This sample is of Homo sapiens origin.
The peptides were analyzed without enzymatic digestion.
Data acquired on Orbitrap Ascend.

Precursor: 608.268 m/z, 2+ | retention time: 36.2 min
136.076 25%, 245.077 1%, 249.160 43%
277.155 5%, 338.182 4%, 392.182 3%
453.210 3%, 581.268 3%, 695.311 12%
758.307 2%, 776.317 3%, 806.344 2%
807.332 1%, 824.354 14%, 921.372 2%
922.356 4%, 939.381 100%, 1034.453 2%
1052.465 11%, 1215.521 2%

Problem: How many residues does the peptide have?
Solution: Number of residues: 9.

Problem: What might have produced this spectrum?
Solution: YIDENQDRY (high, 99%)

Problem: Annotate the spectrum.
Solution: 136.076: imm Y, 245.077: internal DE, 249.160: a2+, 277.155: b2+, 338.182: y2+, 392.182: b3+, 453.210: y3+, 581.268: y4+, 695.311: y5+, 806.344: y6-H2O+, 807.332: y6-NH3+, 824.354: y6+, 921.372: y7-H2O+, 922.356: y7-NH3+, 939.381: y7+, 1034.453: b8+, 1052.465: y8+, 1215.521: parent+

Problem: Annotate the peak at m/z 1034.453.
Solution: m/z 1034.453: b8+, the first 8 residues (YIDENQDR), charge 1+.

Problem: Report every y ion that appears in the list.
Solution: y2, y3, y4, y5, y6, y7 and y8.

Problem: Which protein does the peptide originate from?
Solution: Cytosolic non-specific dipeptidase (CNDP2, Q96KP4), residues 10 to 18.

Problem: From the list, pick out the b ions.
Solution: b2, b3 and b8.